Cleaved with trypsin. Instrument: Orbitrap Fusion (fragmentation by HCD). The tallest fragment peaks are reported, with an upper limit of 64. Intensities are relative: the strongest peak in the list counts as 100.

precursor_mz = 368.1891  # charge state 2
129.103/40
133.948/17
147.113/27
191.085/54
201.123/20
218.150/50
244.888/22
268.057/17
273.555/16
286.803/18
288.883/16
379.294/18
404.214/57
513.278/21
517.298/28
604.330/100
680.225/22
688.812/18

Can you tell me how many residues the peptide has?
Number of residues: 7.

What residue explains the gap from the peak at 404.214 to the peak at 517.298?
The step is 113.084; leucine or isoleucine (L/I) has residue mass 113.084 and matches it.

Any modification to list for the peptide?
No reportable modification.

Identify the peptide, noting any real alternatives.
{"MSIGEAK": "99%"}

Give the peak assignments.
147.11 -> y1 | 218.15 -> y2 | 404.21 -> y4 | 517.30 -> y5 | 604.33 -> y6 | 129.10 -> y1-H2O | 201.12 -> y2-NH3 | 191.09 -> a2

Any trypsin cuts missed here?
The peptide contains none.